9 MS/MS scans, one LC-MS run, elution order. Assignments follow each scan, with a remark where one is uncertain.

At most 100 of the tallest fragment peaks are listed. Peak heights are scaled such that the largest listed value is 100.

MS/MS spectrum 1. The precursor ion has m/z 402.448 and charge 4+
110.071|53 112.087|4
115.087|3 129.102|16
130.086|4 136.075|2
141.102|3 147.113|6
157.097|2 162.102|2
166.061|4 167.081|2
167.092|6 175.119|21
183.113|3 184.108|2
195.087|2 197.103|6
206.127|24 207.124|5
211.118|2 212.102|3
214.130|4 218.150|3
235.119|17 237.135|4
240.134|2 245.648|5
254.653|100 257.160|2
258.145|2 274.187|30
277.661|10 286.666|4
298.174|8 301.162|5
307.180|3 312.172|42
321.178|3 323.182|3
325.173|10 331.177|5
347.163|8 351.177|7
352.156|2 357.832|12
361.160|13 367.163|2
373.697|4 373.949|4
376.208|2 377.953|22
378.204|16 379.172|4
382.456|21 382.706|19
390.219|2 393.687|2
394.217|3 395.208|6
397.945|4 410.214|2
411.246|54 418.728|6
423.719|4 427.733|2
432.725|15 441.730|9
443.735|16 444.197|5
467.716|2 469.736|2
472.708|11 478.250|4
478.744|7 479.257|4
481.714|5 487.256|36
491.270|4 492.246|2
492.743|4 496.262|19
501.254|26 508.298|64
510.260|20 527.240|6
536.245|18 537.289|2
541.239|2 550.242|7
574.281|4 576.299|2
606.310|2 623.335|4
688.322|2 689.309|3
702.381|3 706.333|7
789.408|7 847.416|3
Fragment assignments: -
Match: none found

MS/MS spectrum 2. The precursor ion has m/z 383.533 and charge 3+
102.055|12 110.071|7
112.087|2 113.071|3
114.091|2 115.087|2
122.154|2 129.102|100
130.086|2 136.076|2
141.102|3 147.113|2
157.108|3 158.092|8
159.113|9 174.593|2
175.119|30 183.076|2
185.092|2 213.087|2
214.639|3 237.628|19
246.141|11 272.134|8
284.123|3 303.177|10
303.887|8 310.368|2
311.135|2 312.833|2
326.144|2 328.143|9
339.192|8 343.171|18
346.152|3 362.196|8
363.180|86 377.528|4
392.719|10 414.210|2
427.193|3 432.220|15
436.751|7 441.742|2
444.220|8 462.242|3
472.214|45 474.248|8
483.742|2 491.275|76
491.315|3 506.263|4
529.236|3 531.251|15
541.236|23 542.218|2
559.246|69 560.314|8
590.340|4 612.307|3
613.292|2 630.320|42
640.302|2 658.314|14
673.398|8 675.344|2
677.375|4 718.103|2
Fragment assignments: 175.119 (y1 +R) | 363.180 (y3 +GM) | 491.275 (y4 +K) | 246.141 (y4 2+) | 590.340 (y5 +V) | 677.375 (y6 +S) | 339.192 (y6 2+) | 272.134 (b2 +RN[+0.9840]) | 343.171 (b3 +A) | 472.214 (b4 +E) | 559.246 (b5 +S) | 658.314 (b6 +V) | 157.108 (y1-H2O) | 158.092 (y1-NH3) | 346.152 (y3-NH3) | 474.248 (y4-NH3) | 237.628 (y4-NH3 2+) | 326.144 (b3-NH3) | 541.236 (b5-H2O) | 542.218 (b5-NH3) | 640.302 (b6-H2O) | 444.220 (a4) | 531.251 (a5) | 630.320 (a6) | 377.528 (precursor-H2O 3+) | 102.055 (imm. E) | 112.087 (imm. R-NH3)
Match: RN[+0.9840]AESVKGMR
Posterior probability: 90%

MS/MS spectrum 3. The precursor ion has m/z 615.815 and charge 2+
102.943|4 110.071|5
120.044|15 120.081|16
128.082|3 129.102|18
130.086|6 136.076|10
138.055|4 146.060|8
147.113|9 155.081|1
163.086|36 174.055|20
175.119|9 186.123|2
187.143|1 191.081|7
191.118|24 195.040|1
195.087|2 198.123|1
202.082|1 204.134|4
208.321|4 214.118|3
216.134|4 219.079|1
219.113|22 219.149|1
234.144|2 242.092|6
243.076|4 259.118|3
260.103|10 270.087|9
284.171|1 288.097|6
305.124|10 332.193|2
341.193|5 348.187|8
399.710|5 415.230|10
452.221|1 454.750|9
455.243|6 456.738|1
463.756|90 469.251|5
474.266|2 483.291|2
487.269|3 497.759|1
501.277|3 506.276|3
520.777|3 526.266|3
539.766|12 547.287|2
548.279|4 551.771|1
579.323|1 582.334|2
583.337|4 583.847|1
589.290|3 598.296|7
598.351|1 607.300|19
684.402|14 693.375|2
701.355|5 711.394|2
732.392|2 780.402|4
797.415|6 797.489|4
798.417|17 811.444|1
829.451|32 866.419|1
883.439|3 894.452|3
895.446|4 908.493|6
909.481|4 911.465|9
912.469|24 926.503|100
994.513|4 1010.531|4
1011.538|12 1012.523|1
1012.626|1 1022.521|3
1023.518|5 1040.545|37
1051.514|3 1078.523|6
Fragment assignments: 147.113 (y1 +K) | 234.144 (y2 +S) | 348.187 (y4 +GG) | 732.392 (y7 +LRD) | 829.451 (y8 +P) | 415.230 (y8 2+) | 926.503 (y9 +P) | 463.756 (y9 2+) | 1040.545 (y10 +N) | 520.777 (y10 2+) | 305.124 (b2 +W[+3.9949]N) | 883.439 (b7) | 129.102 (y1-H2O) | 130.086 (y1-NH3) | 216.134 (y2-H2O) | 811.444 (y8-H2O) | 908.493 (y9-H2O) | 909.481 (y9-NH3) | 454.750 (y9-H2O 2+) | 455.243 (y9-NH3 2+) | 1023.518 (y10-NH3) | 288.097 (b2-NH3) | 866.419 (b7-NH3) | 163.086 (a1) | 607.300 (precursor-NH3 2+) | 202.082 (internal-GGS) | 579.323 (internal-PPLRD)
Match: W[+3.9949]NPPLRDGGSK
Posterior probability: 90%

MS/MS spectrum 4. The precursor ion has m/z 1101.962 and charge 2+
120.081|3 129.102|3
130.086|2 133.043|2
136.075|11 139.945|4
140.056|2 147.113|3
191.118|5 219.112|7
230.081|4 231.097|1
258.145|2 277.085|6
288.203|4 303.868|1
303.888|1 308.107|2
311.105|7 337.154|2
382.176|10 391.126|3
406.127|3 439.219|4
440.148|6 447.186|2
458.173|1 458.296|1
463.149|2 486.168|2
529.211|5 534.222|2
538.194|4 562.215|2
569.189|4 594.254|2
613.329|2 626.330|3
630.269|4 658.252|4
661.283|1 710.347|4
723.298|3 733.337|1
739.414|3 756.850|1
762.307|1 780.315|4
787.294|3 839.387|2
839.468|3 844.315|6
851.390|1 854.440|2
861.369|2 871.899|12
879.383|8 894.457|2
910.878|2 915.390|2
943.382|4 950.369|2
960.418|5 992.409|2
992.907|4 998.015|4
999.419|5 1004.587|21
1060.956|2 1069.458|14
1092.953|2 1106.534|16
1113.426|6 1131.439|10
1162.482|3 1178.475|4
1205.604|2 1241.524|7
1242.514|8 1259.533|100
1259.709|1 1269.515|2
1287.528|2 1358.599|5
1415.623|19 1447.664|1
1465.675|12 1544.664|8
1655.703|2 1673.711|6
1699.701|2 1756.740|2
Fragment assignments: 147.113 (y1 +K) | 439.219 (y3 +YE) | 710.347 (y5 +RD) | 839.387 (y6 +E) | 999.419 (y7 +C[+57.0215]) | 1162.482 (y8 +Y) | 1259.533 (y9 +P) | 630.269 (y9 2+) | 1358.599 (y10 +V) | 1415.623 (y11 +G) | 1544.664 (y12 +E) | 1673.711 (y13 +E) | 910.878 (y14 2+ +M[+15.9949]) | 992.409 (y15 2+ +Y) | 219.112 (b2 +AF) | 382.176 (b3 +Y) | 529.211 (b4 +M[+15.9949]) | 658.252 (b5 +E) | 787.294 (b6 +E) | 844.315 (b7 +G) | 943.382 (b8 +V) | 129.102 (y1-H2O) | 130.086 (y1-NH3) | 258.145 (y2-H2O) | 1241.524 (y9-H2O) | 1242.514 (y9-NH3) | 1655.703 (y13-H2O) | 1756.740 (y14-CH4SO) | 594.254 (b5-CH4SO) | 723.298 (b6-CH4SO) | 780.315 (b7-CH4SO) | 879.383 (b8-CH4SO) | 1699.701 (b14-CH4SO) | 191.118 (a2) | 915.390 (a8) | 1069.458 (precursor-CH4SO 2+) | 1092.953 (precursor-NH3 2+) | 277.085 (internal-M[+15.9949]E) | 311.105 (internal-YM[+15.9949]) | 406.127 (internal-M[+15.9949]EE) | 440.148 (internal-YM[+15.9949]E) | 458.173 (internal-FYM[+15.9949]) | 463.149 (internal-M[+15.9949]EEG) | 569.189 (internal-YM[+15.9949]EE) | 120.081 (imm. F) | 133.043 (imm. C(cam)) | 136.075 (imm. Y) | 992.907 (y15 2+ 13C)
Match: AFYM[+15.9949]EEGVPYC[+57.0215]ERDYEK with an M+1 precursor
Posterior probability: 99%

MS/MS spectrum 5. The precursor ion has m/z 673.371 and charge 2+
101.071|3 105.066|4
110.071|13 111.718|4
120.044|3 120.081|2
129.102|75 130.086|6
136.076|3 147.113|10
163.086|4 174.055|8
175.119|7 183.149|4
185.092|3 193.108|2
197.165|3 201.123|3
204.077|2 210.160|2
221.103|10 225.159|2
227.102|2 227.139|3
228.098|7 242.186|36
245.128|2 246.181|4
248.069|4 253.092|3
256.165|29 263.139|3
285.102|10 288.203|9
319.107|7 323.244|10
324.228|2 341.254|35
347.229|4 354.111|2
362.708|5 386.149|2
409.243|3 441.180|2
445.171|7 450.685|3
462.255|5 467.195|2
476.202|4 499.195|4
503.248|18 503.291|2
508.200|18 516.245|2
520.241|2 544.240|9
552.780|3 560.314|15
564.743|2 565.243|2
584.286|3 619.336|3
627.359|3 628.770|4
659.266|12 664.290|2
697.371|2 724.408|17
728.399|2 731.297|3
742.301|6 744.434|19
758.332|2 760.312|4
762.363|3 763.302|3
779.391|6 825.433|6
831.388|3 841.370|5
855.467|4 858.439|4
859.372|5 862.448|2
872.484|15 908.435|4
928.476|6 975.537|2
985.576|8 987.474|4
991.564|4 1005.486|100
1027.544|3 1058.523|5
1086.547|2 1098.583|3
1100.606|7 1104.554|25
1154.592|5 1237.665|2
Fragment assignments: 147.113 (y1 +K) | 246.181 (y2 +V) | 347.229 (y3 +T) | 462.255 (y4 +D) | 779.391 (y6 +W[+31.9898]V) | 908.435 (y7 +E) | 1005.486 (y8 +P) | 503.248 (y8 2+) | 1104.554 (y9 +V) | 552.780 (y9 2+) | 242.186 (b2 +LK) | 341.254 (b3 +V) | 129.102 (y1-H2O) | 130.086 (y1-NH3) | 762.363 (y6-NH3) | 987.474 (y8-H2O) | 1086.547 (y9-H2O) | 225.159 (b2-NH3) | 323.244 (b3-H2O) | 324.228 (b3-NH3) | 445.171 (internal-PEW[+31.9898]) | 544.240 (internal-VPEW[+31.9898]) | 659.266 (internal-PEW[+31.9898]VD) | 760.312 (internal-PEW[+31.9898]VDT)
Match: LKVPEW[+31.9898]VDTVK
Posterior probability: 90%

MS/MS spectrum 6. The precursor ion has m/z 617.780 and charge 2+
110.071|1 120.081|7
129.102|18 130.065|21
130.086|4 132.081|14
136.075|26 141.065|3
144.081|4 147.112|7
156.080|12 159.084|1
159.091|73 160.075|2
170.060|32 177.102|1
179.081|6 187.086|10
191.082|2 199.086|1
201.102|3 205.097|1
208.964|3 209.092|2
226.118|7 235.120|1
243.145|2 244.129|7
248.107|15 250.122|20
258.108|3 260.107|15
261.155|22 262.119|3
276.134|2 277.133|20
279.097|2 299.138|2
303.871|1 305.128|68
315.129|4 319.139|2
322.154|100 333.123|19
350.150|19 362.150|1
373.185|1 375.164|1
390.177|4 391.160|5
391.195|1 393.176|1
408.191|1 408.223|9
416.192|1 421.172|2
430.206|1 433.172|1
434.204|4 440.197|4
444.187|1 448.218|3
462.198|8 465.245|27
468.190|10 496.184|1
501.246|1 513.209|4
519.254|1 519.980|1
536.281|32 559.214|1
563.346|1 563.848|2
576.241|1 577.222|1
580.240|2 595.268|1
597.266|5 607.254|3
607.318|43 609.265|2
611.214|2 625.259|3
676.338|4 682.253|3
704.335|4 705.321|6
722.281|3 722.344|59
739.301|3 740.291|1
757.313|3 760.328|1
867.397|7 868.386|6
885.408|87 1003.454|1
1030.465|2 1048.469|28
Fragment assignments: 147.112 (y1 +K) | 261.155 (y2 +N) | 408.223 (y3 +F) | 465.245 (y4 +G) | 536.281 (y5 +A) | 607.318 (y6 +A) | 722.344 (y7 +N[+0.9840]) | 885.408 (y8 +Y) | 1048.469 (y9 +Y) | 350.150 (b2 +WY) | 513.209 (b3 +Y) | 129.102 (y1-H2O) | 130.086 (y1-NH3) | 243.145 (y2-H2O) | 244.129 (y2-NH3) | 391.195 (y3-NH3) | 448.218 (y4-NH3) | 519.254 (y5-NH3) | 705.321 (y7-NH3) | 868.386 (y8-NH3) | 611.214 (b4-NH3) | 682.253 (b5-NH3) | 322.154 (a2) | 609.265 (precursor-NH3 2+) | 177.102 (internal-GF-CO) | 205.097 (internal-GF) | 258.108 (internal-N[+0.9840]AA) | 262.119 (internal-FN) | 276.134 (internal-AGF) | 279.097 (internal-YN[+0.9840]) | 315.129 (internal-N[+0.9840]AAG) | 319.139 (internal-GFN) | 390.177 (internal-AGFN) | 421.172 (internal-YN[+0.9840]AA) | 120.081 (imm. F) | 136.075 (imm. Y) | 159.091 (imm. W)
Match: WYYN[+0.9840]AAGFNK
Posterior probability: 99%

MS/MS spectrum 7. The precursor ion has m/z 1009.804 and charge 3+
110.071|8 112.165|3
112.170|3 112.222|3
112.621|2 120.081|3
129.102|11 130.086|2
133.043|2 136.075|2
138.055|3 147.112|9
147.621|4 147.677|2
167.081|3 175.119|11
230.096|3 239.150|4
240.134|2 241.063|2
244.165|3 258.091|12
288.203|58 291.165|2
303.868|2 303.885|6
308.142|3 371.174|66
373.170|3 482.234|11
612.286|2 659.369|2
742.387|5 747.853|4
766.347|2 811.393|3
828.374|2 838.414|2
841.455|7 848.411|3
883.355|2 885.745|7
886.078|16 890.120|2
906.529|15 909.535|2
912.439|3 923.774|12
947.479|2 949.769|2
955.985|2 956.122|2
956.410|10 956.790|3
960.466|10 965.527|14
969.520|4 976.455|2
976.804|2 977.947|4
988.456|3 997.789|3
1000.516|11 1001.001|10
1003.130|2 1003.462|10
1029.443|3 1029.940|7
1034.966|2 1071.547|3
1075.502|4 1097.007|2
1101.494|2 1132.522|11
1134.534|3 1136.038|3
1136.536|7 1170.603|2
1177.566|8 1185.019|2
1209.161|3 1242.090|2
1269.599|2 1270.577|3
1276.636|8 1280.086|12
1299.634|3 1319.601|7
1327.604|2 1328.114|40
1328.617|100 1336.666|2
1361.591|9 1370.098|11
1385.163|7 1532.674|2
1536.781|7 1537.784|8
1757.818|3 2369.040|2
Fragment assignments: 175.119 (y1 +R) | 288.203 (y2 +I) | 811.393 (y7) | 912.439 (y8 +T) | 1075.502 (y9 +Y) | 1132.522 (y10 +G) | 747.853 (y14 2+) | 1136.038 (y20 2+) | 1328.114 (y24 2+) | 885.745 (y24 3+) | 258.091 (b2 +C[+57.0215]P) | 371.174 (b3 +L) | 766.347 (b13 2+) | 1270.577 (y23-H2O 2+) | 1319.601 (y24-NH3 2+) | 133.043 (a1) | 230.096 (a2) | 1003.130 (precursor-H2O 3+) | 1003.462 (precursor-NH3 3+) | 110.071 (imm. H) | 120.081 (imm. F) | 136.075 (imm. Y) | 886.078 (y24 3+ 13C) | 1136.536 (y20 2+ 13C) | 1328.617 (y24 2+ 13C)
Match: C[+57.0215]PLPGTEAFREIC[+57.0215]PAGHGYTYASSDIR with an M+2 precursor
Posterior probability: 90%

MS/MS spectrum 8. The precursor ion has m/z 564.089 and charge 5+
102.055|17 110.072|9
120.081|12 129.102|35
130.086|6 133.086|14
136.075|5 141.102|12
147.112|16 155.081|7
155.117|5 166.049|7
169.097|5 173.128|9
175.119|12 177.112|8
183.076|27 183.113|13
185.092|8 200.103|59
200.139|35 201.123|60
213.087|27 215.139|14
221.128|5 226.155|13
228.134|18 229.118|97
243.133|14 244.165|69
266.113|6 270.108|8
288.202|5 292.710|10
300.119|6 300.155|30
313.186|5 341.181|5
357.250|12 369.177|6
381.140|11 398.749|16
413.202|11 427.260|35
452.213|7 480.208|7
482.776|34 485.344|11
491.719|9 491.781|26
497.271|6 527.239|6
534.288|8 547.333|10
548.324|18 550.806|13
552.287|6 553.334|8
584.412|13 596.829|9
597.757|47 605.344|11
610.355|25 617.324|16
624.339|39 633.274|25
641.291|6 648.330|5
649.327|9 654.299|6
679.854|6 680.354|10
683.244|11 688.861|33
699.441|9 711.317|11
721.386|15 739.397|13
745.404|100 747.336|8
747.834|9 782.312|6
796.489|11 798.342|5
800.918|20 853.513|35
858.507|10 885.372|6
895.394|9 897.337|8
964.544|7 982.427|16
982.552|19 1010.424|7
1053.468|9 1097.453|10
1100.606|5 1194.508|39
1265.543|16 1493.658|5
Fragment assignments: 147.112 (y1 +K) | 244.165 (y2 +P) | 357.250 (y3 +I) | 485.344 (y4 +K) | 584.412 (y5 +V) | 292.710 (y5 2+) | 699.441 (y6 +D) | 796.489 (y7 +P) | 398.749 (y7 2+) | 853.513 (y8 +G) | 427.260 (y8 2+) | 982.552 (y9 +E) | 491.781 (y9 2+) | 548.324 (y10 2+ +I) | 605.344 (y11 2+ +N) | 229.118 (b2 +VE) | 300.155 (b3 +A) | 641.291 (b12 2+) | 1493.658 (b14 +PD) | 747.336 (b14 2+) | 129.102 (y1-H2O) | 130.086 (y1-NH3) | 226.155 (y2-H2O) | 964.544 (y9-H2O) | 482.776 (y9-H2O 2+) | 596.829 (y11-NH3 2+) | 201.123 (a2) | 270.108 (internal-GPD) | 300.119 (internal-DSP) | 369.177 (internal-GPDV) | 413.202 (internal-PSLD) | 553.334 (internal-PDVKI) | 649.327 (internal-PSLDVH) | 102.055 (imm. E) | 110.072 (imm. H) | 747.834 (b14 2+ 13C)
Match: VEAPSLDVHMDSPDINIEGPDVKIPK with an M+1 precursor
Posterior probability: 99%

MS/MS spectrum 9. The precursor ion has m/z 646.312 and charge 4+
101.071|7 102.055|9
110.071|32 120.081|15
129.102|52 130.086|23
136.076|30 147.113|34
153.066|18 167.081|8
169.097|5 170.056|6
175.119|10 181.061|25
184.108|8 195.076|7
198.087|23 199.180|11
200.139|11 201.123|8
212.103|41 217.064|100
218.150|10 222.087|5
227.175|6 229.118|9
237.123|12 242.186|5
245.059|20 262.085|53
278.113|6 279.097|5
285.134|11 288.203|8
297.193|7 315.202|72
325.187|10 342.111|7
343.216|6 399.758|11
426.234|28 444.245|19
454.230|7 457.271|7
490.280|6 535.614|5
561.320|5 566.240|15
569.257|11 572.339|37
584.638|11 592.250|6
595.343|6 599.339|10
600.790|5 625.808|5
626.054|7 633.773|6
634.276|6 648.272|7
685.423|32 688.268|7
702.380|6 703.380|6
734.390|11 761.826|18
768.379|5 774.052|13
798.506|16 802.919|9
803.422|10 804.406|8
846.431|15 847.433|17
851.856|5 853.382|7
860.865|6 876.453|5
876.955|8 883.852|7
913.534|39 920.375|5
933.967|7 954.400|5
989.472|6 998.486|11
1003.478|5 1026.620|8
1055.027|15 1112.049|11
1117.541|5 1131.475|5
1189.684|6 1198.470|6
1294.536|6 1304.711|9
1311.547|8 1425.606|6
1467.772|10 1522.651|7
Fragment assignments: 147.113 (y1 +K) | 218.150 (y2 +A) | 315.202 (y3 +P) | 444.245 (y4 +E) | 572.339 (y5 +K) | 685.423 (y6 +L) | 343.216 (y6 2+) | 798.506 (y7 +L) | 399.758 (y7 2+) | 913.534 (y8 +D) | 457.271 (y8 2+) | 1026.620 (y9 +I) | 1189.684 (y10 +Y) | 595.343 (y10 2+) | 1304.711 (y11 +D) | 1467.772 (y12 +Y) | 734.390 (y12 2+) | 802.919 (y13 2+ +H) | 535.614 (y13 3+) | 876.453 (y14 2+ +F) | 584.638 (y14 3+) | 933.967 (y15 2+ +D) | 998.486 (y16 2+ +E) | 1055.027 (y17 2+ +L) | 1112.049 (y18 2+ +N) | 774.052 (y19 3+ +P) | 262.085 (b2 +M[+15.9949]N) | 129.102 (y1-H2O) | 130.086 (y1-NH3) | 200.139 (y2-H2O) | 201.123 (y2-NH3) | 297.193 (y3-H2O) | 426.234 (y4-H2O) | 198.087 (b2-CH4SO) | 245.059 (b2-NH3) | 342.111 (b3-NH3) | 688.268 (b11-NH3 2+) | 883.852 (b14-NH3 2+) | 169.097 (internal-PA) | 184.108 (internal-NP-CO) | 199.180 (internal-LL-CO) | 212.103 (internal-NP) | 227.175 (internal-LL) | 229.118 (internal-ID) | 242.186 (internal-LK) | 279.097 (internal-YD) | 285.134 (internal-FH) | 325.187 (internal-PNL) | 454.230 (internal-PNLE) | 569.257 (internal-PNLED) | 102.055 (imm. E) | 110.071 (imm. H) | 120.081 (imm. F) | 136.076 (imm. Y) | 803.422 (y13 2+ 13C) | 876.955 (y14 2+ 13C)
Match: M[+15.9949]NPNLEDFHYDYIDLLKEPAK with an M+1 precursor
Posterior probability: 99%

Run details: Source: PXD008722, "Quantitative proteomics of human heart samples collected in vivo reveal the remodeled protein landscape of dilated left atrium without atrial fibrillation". Sample: Homo sapiens. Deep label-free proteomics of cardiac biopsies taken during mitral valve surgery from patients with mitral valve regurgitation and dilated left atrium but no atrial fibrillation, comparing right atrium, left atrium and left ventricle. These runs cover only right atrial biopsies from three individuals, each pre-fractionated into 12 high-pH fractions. Conditions of this sample: material: right atrium biopsy; clinical group: mitral valve regurgitation; fraction: 12. Proteins were subjected to digestion with trypsin. Fragmentation by HCD; spectra measured on Q Exactive.